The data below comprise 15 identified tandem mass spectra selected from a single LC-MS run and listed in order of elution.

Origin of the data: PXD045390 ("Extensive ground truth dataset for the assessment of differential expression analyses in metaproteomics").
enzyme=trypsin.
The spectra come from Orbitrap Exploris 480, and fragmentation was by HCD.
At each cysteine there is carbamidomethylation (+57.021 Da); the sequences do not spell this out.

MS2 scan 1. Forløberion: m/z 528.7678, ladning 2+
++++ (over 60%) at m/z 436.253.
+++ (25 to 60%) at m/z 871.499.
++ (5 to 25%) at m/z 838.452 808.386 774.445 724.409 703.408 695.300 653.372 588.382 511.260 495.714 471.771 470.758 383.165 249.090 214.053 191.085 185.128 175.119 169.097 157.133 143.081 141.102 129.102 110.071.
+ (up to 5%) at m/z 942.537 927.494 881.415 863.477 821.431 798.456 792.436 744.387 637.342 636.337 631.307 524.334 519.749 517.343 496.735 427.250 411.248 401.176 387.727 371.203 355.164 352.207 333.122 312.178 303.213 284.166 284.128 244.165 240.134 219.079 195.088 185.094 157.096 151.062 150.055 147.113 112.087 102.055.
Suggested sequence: SMNAEIVHR - 90%
Fragment assignments: 102.055 [imm E], 110.071 [imm H], 112.087 [imm R-NH3], 175.119 [y1], 191.085 [a2], 219.079 [b2], 312.178 [y2], 333.122 [b3], 411.248 [y3], 524.334 [y4], 653.372 [y5], 724.409 [y6], 821.431 [y7-NH3], 838.452 [y7]

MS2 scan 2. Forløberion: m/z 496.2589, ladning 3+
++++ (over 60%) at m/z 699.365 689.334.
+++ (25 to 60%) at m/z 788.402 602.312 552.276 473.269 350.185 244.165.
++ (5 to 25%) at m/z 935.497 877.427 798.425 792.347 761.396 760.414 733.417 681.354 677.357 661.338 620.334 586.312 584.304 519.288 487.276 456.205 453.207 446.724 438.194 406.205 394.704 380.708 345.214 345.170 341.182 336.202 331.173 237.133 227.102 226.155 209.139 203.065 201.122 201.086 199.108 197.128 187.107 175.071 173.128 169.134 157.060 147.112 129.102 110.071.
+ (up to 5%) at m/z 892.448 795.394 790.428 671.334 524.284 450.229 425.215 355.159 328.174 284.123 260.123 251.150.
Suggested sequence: SDIHVHVPEGATPK - 99%
Fragment assignments: 110.071 [imm H], 129.102 [y1-H2O], 147.112 [y1], 169.134 [internal VP-CO], 175.071 [a2], 197.128 [internal VP], 199.108 [internal TP], 203.065 [b2], 209.139 [internal HV-CO], 226.155 [y2-H2O], 227.102 [internal PE], 237.133 [internal HV], 244.165 [y2], 251.150 [internal IH], 284.123 [internal PEG], 336.202 [internal VHV], 341.182 [y7-H2O^2], 345.170 [b6^2], 345.214 [y3], 350.185 [y7^2], 355.159 [internal PEGA], 394.704 [b7^2], 425.215 [a4], 453.207 [b4], 456.205 [internal PEGAT], 473.269 [y5], 487.276 [internal IHVH], 524.284 [a5], 552.276 [b5], 584.304 [y6-H2O], 586.312 [y11^2], 602.312 [y6], 661.338 [a6], 681.354 [y7-H2O], 689.334 [b6], 699.365 [y7], 788.402 [b7], 798.425 [y8], 935.497 [y9]
Probable co-eluting peptide: TGTLTIGSSR (2+, m/z 496.77): 260.123 [b3], 406.205 [y4], 519.288 [y5], 620.334 [y6], 733.417 [y7]

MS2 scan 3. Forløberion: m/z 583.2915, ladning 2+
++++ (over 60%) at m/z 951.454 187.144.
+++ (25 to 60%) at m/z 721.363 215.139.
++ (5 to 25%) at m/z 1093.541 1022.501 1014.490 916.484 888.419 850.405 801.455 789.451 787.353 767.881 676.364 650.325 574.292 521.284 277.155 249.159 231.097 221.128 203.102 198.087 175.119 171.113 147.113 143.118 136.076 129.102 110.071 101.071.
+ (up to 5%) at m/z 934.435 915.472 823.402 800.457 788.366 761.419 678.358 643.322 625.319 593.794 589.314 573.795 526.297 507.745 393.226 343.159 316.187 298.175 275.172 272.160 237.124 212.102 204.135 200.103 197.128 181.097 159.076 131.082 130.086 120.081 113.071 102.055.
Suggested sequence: TLTEAEQFAR - 90%
Fragment assignments: 101.071 [imm Q], 102.055 [imm E], 120.081 [imm F], 175.119 [y1], 187.144 [a2], 197.128 [b2-H2O], 203.102 [internal TE-CO], 215.139 [b2], 231.097 [internal TE], 298.175 [b3-H2O], 316.187 [b3], 393.226 [y3], 521.284 [y4], 574.292 [parent-H2O^2], 650.325 [y5], 721.363 [y6], 850.405 [y7], 934.435 [y8-NH3], 951.454 [y8]
Probable co-eluting peptide: TIGLDGVAAQQDNYRK (3+, m/z 583.64): 147.113 [y1], 272.160 [b3], 823.402 [y6], 1022.501 [y8], 1093.541 [y9]

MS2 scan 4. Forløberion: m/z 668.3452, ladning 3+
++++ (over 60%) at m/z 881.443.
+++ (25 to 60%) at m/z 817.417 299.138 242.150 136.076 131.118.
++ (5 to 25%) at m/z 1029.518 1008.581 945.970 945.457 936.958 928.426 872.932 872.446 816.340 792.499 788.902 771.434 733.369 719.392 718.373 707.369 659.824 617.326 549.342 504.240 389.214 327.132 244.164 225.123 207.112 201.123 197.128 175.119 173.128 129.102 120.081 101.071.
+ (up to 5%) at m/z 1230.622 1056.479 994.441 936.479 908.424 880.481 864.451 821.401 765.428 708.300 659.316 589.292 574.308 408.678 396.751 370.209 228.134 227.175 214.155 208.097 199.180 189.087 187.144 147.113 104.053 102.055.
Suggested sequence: LQQGYLRDPDVTIDVDR - 99%
Fragment assignments: 101.071 [imm Q], 136.076 [imm Y], 173.128 [internal VT-CO], 175.119 [y1], 201.123 [internal VT], 214.155 [a2], 225.123 [b2-NH3], 242.150 [b2], 370.209 [b3], 389.214 [y3], 504.240 [y4], 617.326 [y5], 707.369 [y12^2], 718.373 [y6], 788.902 [y13^2], 817.417 [y14^2], 872.932 [y15-NH3^2], 881.443 [y15^2], 936.958 [y16-NH3^2], 1029.518 [y9]

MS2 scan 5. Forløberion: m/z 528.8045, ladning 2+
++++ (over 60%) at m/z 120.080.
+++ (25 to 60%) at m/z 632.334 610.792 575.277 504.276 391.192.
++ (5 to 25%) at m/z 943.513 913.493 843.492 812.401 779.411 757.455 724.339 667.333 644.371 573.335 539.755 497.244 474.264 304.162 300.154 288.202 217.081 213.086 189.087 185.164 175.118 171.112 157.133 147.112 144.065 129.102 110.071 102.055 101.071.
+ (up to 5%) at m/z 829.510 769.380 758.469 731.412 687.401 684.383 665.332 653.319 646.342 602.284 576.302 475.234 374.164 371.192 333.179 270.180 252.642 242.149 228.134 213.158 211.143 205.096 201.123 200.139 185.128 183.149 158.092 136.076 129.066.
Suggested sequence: LGELAVADLR - 90%
Fragment assignments: 102.055 [imm E], 158.092 [y1-NH3], 171.112 [b2], 175.118 [y1], 288.202 [y2], 300.154 [b3], 474.264 [y4], 573.335 [y5], 644.371 [y6], 757.455 [y7], 943.513 [y9]
Probable co-eluting peptide: QRPDPAFHEAALFGAISER (4+, m/z 528.77): 304.162 [y2], 391.192 [y3], 497.244 [b4], 504.276 [y4], 632.334 [y6], 665.332 [b6], 812.401 [b7]

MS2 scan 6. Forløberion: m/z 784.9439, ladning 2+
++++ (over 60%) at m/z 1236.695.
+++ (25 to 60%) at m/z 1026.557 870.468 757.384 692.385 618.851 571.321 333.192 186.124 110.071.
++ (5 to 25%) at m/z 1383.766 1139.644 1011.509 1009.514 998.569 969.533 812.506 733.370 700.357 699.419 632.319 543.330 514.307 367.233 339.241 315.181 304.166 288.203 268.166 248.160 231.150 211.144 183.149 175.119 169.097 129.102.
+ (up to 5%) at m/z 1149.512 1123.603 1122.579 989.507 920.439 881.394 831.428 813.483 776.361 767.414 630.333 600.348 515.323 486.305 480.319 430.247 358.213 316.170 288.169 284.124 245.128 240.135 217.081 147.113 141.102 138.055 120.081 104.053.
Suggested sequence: GKFPIGVIGEPGELR - 99%
Fragment assignments: 120.081 [imm F], 169.097 [b2-NH3], 175.119 [y1], 183.149 [internal PI-CO], 186.124 [b2], 211.144 [internal PI], 245.128 [internal FP], 268.166 [internal PIG], 284.124 [internal GEP], 288.203 [y2], 315.181 [b3-H2O], 333.192 [b3], 358.213 [internal FPI], 367.233 [internal PIGV], 430.247 [b4], 480.319 [internal PIGVI], 486.305 [internal KFPI], 543.330 [b5], 571.321 [y5], 600.348 [b6], 618.851 [y12^2], 692.385 [y13^2], 699.419 [b7], 700.357 [y6], 757.384 [y7], 812.506 [b8], 870.468 [y8], 969.533 [y9], 998.569 [b10], 1026.557 [y10], 1139.644 [y11], 1236.695 [y12], 1383.766 [y13]

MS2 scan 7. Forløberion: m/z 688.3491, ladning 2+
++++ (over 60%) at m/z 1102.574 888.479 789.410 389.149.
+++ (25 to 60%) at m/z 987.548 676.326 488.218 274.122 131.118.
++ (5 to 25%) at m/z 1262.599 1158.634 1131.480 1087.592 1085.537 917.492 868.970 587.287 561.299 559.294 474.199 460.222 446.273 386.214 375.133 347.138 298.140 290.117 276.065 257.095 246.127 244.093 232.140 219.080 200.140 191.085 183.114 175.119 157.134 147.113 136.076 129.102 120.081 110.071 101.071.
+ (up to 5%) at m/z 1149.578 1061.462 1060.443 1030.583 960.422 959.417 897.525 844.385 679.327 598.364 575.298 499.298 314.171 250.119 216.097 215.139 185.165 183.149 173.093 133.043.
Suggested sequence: LCDVVLDDTIGR - 99%
Fragment assignments: 133.043 [imm C(cam)], 175.119 [y1], 215.139 [internal TI], 232.140 [y2], 246.127 [a2], 274.122 [b2], 276.065 [internal CD], 314.171 [internal DVV], 375.133 [internal CDV], 389.149 [b3], 446.273 [y4], 474.199 [internal CDVV], 488.218 [b4], 559.294 [a5], 561.299 [y5], 587.287 [b5], 676.326 [y6], 789.410 [y7], 888.479 [y8], 987.548 [y9], 1102.574 [y10], 1262.599 [y11]
Probable co-eluting peptide: M[Oxidation]AAGLGADVSILDK (2+, m/z 688.86): 147.113 [y1], 219.080 [b2], 290.117 [b3], 347.138 [b4], 460.222 [b5], 917.492 [y9], 1030.583 [y10], 1087.592 [y11], 1158.634 [y12]

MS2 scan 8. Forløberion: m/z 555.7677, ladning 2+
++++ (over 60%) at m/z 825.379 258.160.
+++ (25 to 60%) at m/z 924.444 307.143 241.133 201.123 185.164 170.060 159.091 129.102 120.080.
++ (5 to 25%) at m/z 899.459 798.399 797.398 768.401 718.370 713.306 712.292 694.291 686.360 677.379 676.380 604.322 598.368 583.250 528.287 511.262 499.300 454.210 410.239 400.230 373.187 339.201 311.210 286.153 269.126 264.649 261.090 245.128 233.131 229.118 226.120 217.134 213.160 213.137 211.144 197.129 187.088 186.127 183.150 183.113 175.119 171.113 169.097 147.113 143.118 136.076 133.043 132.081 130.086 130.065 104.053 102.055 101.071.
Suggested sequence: WVLEEFCK - 99%
Fragment assignments: 102.055 [imm E], 120.080 [imm F], 129.102 [y1-H2O], 130.086 [y1-NH3], 133.043 [imm C(cam)], 147.113 [y1], 159.091 [imm W], 185.164 [internal VL-CO], 213.160 [internal VL], 258.160 [a2], 286.153 [b2], 307.143 [y2], 454.210 [y3], 528.287 [b4], 583.250 [y4], 694.291 [y5-H2O], 712.292 [y5], 825.379 [y6], 924.444 [y7]

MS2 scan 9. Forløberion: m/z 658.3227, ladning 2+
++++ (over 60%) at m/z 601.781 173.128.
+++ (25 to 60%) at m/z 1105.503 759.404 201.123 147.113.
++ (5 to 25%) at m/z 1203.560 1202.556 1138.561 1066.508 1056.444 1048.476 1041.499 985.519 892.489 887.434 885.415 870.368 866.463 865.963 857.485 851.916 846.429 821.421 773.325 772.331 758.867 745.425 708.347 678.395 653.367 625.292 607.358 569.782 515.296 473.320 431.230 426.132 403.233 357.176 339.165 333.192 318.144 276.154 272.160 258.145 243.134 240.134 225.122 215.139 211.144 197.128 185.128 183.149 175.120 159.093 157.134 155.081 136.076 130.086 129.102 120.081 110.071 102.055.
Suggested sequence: IPGYIM[Oxidation]YEWK - 99%
Fragment assignments: 102.055 [imm E], 129.102 [y1-H2O], 130.086 [y1-NH3], 136.076 [imm Y], 147.113 [y1], 159.093 [imm W], 183.149 [a2], 211.144 [b2], 318.144 [internal PGY], 333.192 [y2], 403.233 [a4], 431.230 [b4], 569.782 [y9-CH4SO^2], 601.781 [y9^2], 625.292 [y4], 772.331 [y5], 821.421 [y6-CH4SO], 885.415 [y6], 1041.499 [y8-CH4SO], 1048.476 [y7], 1105.503 [y8], 1138.561 [y9-CH4SO], 1202.556 [y9], 1203.560 [y9 13C]

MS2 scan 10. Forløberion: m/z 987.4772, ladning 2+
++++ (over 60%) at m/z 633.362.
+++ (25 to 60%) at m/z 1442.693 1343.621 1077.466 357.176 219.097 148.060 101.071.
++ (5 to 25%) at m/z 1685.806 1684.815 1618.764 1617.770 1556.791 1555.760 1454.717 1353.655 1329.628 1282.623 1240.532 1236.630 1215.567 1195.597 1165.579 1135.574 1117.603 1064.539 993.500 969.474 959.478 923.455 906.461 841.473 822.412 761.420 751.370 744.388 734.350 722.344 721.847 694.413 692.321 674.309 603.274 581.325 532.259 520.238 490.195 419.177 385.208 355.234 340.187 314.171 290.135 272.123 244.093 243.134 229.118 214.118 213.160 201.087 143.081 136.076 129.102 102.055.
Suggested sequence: IDQYTASALDHGAVLEAAE - 99%
Fragment assignments: 101.071 [imm Q], 102.055 [imm E], 136.076 [imm Y], 143.081 [internal AA], 148.060 [y1], 201.087 [y2-H2O], 213.160 [internal VL], 219.097 [y2], 229.118 [b2], 243.134 [internal LE], 244.093 [internal DQ], 272.123 [y3-H2O], 290.135 [y3], 314.171 [internal LEA], 357.176 [b3], 385.208 [internal LEAA], 419.177 [y4], 520.238 [b4], 532.259 [y5], 603.274 [b5-H2O], 674.309 [b6-H2O], 692.321 [b6], 721.847 [b14^2], 722.344 [b14^2 13C], 1195.597 [y12], 1215.567 [b11], 1282.623 [y13], 1343.621 [b13], 1353.655 [y14], 1442.693 [b14], 1454.717 [y15], 1555.760 [b15], 1617.770 [y16], 1618.764 [y16 13C], 1684.815 [b16], 1685.806 [b16 13C]

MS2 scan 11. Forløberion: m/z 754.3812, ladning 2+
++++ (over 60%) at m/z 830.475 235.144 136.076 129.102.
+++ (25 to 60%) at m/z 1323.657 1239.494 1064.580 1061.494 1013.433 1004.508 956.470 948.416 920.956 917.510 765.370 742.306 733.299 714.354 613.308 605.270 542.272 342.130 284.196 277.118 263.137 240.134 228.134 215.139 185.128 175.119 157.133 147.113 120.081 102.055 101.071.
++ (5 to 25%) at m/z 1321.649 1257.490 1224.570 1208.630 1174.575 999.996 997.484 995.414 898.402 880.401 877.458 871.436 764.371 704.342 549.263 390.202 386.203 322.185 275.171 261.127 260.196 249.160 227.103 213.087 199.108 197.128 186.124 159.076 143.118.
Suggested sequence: GILYLDEVGEM[Oxidation]PR - 90%
Fragment assignments: 102.055 [imm E], 136.076 [imm Y], 143.118 [a2], 175.119 [y1], 284.196 [b3], 605.270 [y5], 704.342 [y6], 948.416 [y8], 1061.494 [y9], 1224.570 [y10]
Probable co-eluting peptide: IADGSFSPFTGPIAK (2+, m/z 754.39): 147.113 [y1], 185.128 [b2], 830.475 [y8], 917.510 [y9], 1064.580 [y10], 1208.630 [y12], 1323.657 [y13]

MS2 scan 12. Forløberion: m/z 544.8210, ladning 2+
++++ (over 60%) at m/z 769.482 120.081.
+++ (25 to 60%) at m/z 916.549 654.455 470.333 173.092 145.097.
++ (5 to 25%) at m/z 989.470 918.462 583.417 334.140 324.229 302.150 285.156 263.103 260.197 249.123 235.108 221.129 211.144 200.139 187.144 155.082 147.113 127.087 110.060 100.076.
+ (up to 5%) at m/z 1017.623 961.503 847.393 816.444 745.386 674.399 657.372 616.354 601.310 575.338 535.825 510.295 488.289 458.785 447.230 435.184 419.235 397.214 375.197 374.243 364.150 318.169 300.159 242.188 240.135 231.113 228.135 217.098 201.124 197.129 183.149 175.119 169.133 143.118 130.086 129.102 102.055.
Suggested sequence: ATFDALPILK - 99%
Fragment assignments: 120.081 [imm F], 129.102 [y1-H2O], 130.086 [y1-NH3], 145.097 [a2], 147.113 [y1], 155.082 [b2-H2O], 173.092 [b2], 183.149 [internal LP-CO], 211.144 [internal LP], 221.129 [internal TF-CO], 231.113 [internal TF-H2O], 235.108 [internal FD-CO], 242.188 [y2-H2O], 249.123 [internal TF], 260.197 [y2], 263.103 [internal FD], 302.150 [b3-H2O], 324.229 [internal LPI], 334.140 [internal FDA], 364.150 [internal TFD], 435.184 [b4], 470.333 [y4], 583.417 [y5], 654.455 [y6], 769.482 [y7], 916.549 [y8]

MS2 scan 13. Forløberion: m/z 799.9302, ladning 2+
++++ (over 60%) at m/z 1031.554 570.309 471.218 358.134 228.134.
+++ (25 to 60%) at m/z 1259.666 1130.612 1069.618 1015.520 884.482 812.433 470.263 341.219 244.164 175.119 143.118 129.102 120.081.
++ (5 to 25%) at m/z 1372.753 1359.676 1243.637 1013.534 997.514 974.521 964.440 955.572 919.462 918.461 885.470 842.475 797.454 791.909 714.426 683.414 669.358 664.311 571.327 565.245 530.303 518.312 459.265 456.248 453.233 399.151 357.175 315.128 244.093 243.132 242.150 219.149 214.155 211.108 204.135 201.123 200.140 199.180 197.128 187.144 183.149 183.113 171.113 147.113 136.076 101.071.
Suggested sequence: EDATINLQAIAGLNR - 90%
Fragment assignments: 101.071 [imm Q], 175.119 [y1], 399.151 [b4-H2O], 459.265 [y4], 530.303 [y5], 714.426 [y7], 842.475 [y8], 955.572 [y9], 1069.618 [y10]

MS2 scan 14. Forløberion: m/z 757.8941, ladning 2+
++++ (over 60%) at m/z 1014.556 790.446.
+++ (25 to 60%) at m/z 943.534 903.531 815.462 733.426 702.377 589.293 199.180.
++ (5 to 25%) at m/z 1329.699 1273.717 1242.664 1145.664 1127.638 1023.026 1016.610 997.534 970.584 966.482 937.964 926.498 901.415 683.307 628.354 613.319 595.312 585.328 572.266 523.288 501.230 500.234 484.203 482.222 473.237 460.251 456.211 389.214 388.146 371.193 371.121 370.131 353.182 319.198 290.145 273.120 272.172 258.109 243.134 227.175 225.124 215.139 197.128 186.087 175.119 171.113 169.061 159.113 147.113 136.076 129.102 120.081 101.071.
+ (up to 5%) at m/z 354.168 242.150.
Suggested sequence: ANSDLAQLIEAVDR - 99%
Fragment assignments: 101.071 [imm Q], 169.061 [b2-NH3], 175.119 [y1], 186.087 [b2], 273.120 [b3], 290.145 [y2], 371.121 [b4-NH3], 388.146 [b4], 389.214 [y3], 460.251 [y4], 473.237 [a5], 484.203 [b5-NH3], 501.230 [b5], 572.266 [b6], 589.293 [y5], 613.319 [y11-NH3^2], 702.377 [y6], 815.462 [y7], 926.498 [b9], 997.534 [y9-NH3], 1014.556 [y9], 1127.638 [y10], 1242.664 [y11], 1329.699 [y12]
Probable co-eluting peptide: EIQELIGPLGFTAK (2+, m/z 758.42): 147.113 [y1], 243.134 [b2], 319.198 [y3], 371.193 [b3], 500.234 [b4], 523.288 [y5], 733.426 [y7], 790.446 [y8], 903.531 [y9], 1016.610 [y10], 1273.717 [y12]

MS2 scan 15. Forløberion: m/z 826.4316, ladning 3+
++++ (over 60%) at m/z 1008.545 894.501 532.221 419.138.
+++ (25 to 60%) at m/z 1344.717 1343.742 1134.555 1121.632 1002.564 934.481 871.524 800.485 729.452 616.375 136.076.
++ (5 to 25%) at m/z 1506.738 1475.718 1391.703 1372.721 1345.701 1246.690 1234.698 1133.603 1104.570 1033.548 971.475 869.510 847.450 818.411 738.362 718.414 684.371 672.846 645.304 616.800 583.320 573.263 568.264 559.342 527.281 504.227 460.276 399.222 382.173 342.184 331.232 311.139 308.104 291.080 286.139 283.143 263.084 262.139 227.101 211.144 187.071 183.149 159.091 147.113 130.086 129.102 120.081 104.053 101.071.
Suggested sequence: EGVIGATSQQYPLMMAALGVEAIK - 98%
Fragment assignments: 101.071 [imm Q], 104.053 [imm M], 129.102 [y1-H2O], 130.086 [y1-NH3], 136.076 [imm Y], 147.113 [y1], 187.071 [b2], 286.139 [b3], 331.232 [y3], 342.184 [internal PLM], 399.222 [b4], 460.276 [y4], 527.281 [b6], 559.342 [y5], 729.452 [y7], 800.485 [y8], 871.524 [y9], 971.475 [b10], 1002.564 [y10], 1133.603 [y11], 1246.690 [y12], 1343.742 [y13], 1475.718 [b14]